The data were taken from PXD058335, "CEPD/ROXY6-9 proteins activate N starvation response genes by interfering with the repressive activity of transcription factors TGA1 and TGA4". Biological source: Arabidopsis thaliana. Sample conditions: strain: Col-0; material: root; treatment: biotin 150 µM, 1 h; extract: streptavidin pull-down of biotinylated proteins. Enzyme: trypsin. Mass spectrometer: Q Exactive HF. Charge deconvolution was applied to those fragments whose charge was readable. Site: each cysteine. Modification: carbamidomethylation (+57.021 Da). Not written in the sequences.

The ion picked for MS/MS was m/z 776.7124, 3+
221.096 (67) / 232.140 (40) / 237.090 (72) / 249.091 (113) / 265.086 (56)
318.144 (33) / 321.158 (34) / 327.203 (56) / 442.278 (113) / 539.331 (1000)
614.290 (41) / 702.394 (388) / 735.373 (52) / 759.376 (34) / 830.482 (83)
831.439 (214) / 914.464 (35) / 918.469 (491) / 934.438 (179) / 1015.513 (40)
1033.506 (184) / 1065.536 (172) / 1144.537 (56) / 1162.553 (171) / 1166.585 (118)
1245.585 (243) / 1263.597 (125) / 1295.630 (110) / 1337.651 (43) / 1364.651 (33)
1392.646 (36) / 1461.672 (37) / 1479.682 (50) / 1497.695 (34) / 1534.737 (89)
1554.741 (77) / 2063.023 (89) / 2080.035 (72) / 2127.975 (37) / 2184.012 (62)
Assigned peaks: 221.096 a(2); 232.140 y(2); 249.091 b(2); 327.203 int(PTK); 442.278 y(4); 539.331 y(5); 702.394 y(6); 831.439 y(7); 918.469 y(8); 934.438 b(8); 1033.506 b(9); 1065.536 y(9); 1144.537 b(10)-H2O; 1162.553 b(10); 1166.585 y(10); 1245.585 b(11)-H2O; 1263.597 b(11); 1295.630 y(11); 1392.646 b(12)-H2O; 1479.682 b(13)-H2O; 1497.695 b(13); 2063.023 y(18)-NH3; 2080.035 y(18)
First choice: M(ox)TPTKPM(diox)VVETFSEYPPLGR - strong, 85%; none of these - very weak, 15%
Mods: oxidation on M1 and dioxidation on M7 | Calculated monoisotopic mass: 2327.1178 Da | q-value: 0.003 | Neutral mass: 2327.115 Da | Residues the ladder does not order: M1-T2, P3-V8, P17-L18, G19-R20